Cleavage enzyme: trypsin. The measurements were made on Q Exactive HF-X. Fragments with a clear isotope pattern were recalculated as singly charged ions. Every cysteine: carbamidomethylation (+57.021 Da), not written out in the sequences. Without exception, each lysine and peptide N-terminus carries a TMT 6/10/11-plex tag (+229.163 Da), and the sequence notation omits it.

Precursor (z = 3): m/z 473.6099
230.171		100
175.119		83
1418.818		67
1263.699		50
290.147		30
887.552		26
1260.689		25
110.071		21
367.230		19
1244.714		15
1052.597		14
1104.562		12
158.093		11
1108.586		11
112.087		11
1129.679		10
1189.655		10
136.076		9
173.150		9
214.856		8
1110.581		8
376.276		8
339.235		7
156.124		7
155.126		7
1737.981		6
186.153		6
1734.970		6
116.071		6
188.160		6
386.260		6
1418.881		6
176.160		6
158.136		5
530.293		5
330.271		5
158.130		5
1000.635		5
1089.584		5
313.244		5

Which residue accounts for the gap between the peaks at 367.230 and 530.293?
Subtraction gives 163.063, which matches the residue mass of tyrosine (Y) (163.063).

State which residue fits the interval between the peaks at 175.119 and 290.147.
The match is aspartate (D): gap 115.028, residue mass 115.027.

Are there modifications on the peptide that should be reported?
No, none to report.

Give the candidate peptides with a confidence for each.
1) HYKIEDR (confident)

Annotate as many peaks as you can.
175.12 (y_1) | 290.15 (y_2) | 1052.60 (y_6) | 367.23 (b_1) | 530.29 (b_2) | 887.55 (b_3) | 1000.64 (b_4) | 1129.68 (b_5) | 1244.71 (b_6) | 158.09 (y_1-NH3) | 339.24 (a_1) | 1418.82 (prec) | 110.07 (imm(H)) | 112.09 (imm(R-NH3)) | 136.08 (imm(Y)) | 230.17 (whole tag)

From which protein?
RNA transcription, translation and transport factor protein (RTRAF, Q9Y224), residues 39 to 45.

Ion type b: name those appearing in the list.
b1, b2, b3, b4, b5 and b6.

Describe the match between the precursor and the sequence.
From the calculated m/z, 473.6101, an error of -0.3 ppm follows.

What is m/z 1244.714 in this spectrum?
m/z 1244.714 represents b_6, namely the first 6 residues (HYKIED), charge 1+.